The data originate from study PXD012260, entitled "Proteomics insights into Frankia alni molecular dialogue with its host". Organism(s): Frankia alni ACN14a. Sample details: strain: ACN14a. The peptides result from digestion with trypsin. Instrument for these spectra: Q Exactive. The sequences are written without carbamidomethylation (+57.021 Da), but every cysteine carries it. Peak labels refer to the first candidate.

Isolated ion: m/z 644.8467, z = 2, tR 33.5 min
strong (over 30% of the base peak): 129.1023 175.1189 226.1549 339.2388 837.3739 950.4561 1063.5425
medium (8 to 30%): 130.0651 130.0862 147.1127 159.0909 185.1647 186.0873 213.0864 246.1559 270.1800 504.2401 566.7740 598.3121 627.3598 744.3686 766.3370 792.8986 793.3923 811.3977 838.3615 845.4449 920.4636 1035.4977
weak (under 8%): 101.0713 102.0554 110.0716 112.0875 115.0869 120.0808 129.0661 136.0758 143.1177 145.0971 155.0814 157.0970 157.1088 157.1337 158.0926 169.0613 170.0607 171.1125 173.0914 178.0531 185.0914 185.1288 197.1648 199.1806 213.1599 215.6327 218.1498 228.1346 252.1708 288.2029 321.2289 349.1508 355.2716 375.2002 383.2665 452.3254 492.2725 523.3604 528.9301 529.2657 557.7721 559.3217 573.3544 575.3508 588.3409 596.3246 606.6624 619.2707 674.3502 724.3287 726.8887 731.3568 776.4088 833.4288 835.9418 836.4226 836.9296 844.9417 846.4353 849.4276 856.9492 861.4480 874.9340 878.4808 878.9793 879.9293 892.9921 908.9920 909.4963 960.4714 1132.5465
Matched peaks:
102.0554 → imm E
112.0875 → imm R-NH3
120.0808 → imm F
157.1088 → y1-H2O
158.0926 → y1-NH3
175.1189 → y1
226.1549 → b2
246.1559 → y2
321.2289 → b3-H2O
339.2388 → b3
355.2716 → int KII
375.2002 → y3
452.3254 → b4
504.2401 → y4
523.3604 → b5
596.3246 → y10++
619.2707 → y5
766.3370 → y6
837.3739 → y7
950.4561 → y8
1063.5425 → y9
Best candidate: PKIIAFDEEAR (confident, 99%)
Modifications: none
Chemical formula: C58H93N15O18
Calculated monoisotopic mass: 1287.6823 Da
Mass error: -2.7 ppm
Intensity explained: 39%
Bond coverage: 10 of 10
From protein: Chaperonin GroEL 4 (groEL4, Q0RB64)
Location: 2-12
Species: Frankia alni
Neutral mass: 1287.679 Da
Order not shown by the fragments: none